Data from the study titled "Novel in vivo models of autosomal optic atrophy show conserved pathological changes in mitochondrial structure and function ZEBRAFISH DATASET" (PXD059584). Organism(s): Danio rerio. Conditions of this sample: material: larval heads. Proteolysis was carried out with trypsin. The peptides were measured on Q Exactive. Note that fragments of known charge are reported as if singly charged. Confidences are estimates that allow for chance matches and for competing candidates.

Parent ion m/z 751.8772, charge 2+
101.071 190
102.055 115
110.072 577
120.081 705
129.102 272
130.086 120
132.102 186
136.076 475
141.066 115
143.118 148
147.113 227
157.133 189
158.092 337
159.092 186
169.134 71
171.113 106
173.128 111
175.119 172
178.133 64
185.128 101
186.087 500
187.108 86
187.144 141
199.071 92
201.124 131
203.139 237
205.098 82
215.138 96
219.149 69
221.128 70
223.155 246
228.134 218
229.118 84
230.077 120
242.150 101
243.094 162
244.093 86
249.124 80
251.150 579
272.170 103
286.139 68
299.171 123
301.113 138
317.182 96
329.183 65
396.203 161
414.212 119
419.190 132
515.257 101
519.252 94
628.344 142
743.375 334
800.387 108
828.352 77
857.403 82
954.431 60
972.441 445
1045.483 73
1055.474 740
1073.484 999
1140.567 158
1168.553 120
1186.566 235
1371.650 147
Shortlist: {"HLYTLDGGDTINAL": "99%"}
Chemical formula: C66H103N17O23
Backbone bonds with an ion: 12 of 13
Protein match: Small ribosomal subunit protein RACK1 (gnb2l1, O42248)
Location: 226-239
Precursor neutral mass: 1501.740 Da
Termini: one end was not made by the enzyme
Residues the ladder does not order: H1-L2
Fragment assignments: 132.102 (y1), 203.139 (y2), 317.182 (y3), 251.150 (b2), 414.212 (b3), 515.257 (b4), 628.344 (b5), 743.375 (b6), 800.387 (b7), 857.403 (b8), 972.441 (b9), 1073.484 (b10), 1186.566 (b11), 1371.650 (b13), 185.128 (y2-H2O), 299.171 (y3-H2O), 396.203 (b3-H2O), 954.431 (b9-H2O), 1055.474 (b10-H2O), 1168.553 (b11-H2O), 223.155 (a2), 158.092 (internal NA-CO), 186.087 (internal NA), 187.144 (internal TL-CO), 201.124 (internal LD-CO), 215.138 (internal TL), 228.134 (internal IN), 229.118 (internal LD), 230.077 (internal DGG), 286.139 (internal LDG), 329.183 (internal TIN), 110.072 (Imm-H), 136.076 (Imm-Y)